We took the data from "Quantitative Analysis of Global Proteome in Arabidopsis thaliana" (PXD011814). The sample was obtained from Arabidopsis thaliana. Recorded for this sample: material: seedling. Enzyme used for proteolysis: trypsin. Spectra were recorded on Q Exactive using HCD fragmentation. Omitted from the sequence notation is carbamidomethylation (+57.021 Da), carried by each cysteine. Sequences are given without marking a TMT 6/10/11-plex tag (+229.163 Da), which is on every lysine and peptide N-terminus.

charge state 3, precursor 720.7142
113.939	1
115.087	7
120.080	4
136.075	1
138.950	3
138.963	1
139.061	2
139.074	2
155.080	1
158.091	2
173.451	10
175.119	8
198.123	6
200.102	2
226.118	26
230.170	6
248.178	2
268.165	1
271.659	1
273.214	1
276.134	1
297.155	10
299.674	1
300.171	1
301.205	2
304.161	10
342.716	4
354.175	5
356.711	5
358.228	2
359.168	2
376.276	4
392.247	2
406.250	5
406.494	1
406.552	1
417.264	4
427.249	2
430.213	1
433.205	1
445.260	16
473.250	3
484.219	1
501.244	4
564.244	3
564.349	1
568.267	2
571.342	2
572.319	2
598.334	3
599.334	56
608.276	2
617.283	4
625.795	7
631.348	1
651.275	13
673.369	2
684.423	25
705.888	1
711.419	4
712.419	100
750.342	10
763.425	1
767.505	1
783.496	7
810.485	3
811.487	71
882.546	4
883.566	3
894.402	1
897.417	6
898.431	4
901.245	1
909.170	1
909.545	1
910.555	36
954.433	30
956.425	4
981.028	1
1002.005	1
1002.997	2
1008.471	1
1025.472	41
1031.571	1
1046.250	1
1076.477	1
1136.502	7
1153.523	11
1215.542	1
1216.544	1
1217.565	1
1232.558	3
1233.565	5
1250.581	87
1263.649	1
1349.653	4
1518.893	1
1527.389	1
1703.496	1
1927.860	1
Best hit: AGSPGIVVPQAGFVSMEER (99%)
Mods: only the fixed ones
Chemical formula: C92[13C]4H155N24[15N]O29S
Calculated mass: 2159.1248 Da
Precursor error: -1.9 ppm
Share of listed intensity explained: 84%
Bond coverage: 17 of 18
Measured neutral mass: 2159.121 Da
Order taken from the database: P4-G5
Explained peaks:
b6	712.419
y11	1250.581
b7	811.487
b5	599.334
y9	1025.472
b8	910.555
y8	954.433
internal PQ	226.118
a6	684.423
b3	445.260
y5	651.275
y10	1153.523
y6	750.342
y2	304.161
internal PQA	297.155
y1	175.119
y11++	625.795
y10-NH3	1136.502
a7	783.496
intact tag	230.170
y7	897.417
internal PQ-CO	198.123
y11-NH3	1233.565
internal PQAG	354.175
internal PQAGF	501.244
imm F	120.080
y12	1349.653
y11-NH3++	617.283
a3	417.264
y4	564.244
y10-H2O++	568.267
b1	301.205
internal QA	200.102
a5	571.342
b2	358.228
y1-NH3	158.091
b3-H2O	427.249
a1	273.214
y3	433.205
internal AGF	276.134
internal PG	155.080
internal PGI	268.165